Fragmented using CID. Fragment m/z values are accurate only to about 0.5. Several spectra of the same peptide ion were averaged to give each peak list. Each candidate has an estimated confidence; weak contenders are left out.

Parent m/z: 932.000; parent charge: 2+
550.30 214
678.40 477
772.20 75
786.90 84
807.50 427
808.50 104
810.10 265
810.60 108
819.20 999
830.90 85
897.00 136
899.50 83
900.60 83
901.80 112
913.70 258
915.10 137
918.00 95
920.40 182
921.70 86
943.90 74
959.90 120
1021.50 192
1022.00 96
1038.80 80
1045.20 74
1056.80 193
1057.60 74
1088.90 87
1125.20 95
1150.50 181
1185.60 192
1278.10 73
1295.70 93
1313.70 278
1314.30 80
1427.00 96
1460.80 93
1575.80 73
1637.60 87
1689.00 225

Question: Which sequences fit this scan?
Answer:
1. LIPIIYETLEQM[Oxidation]DLR (very strong)

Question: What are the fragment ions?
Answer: {"550.30": "y4 or b5", "678.40": "y5", "807.50": "y6", "808.50": "y6 iso1", "810.10": "y13-H2O^2+", "819.20": "y13^2+", "920.40": "y7", "1021.50": "y8", "1038.80": "b9-H2O", "1056.80": "b9", "1150.50": "y9", "1185.60": "b10", "1295.70": "b11-H2O or y10-H2O", "1313.70": "y10 or b11", "1460.80": "b12", "1575.80": "b13", "1689.00": "b14"}

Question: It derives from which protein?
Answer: Nucleoporin nup124 (nup124, Q09904), residues 278 to 292.

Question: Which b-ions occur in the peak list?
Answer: b9, b10, b12, b13 and b14.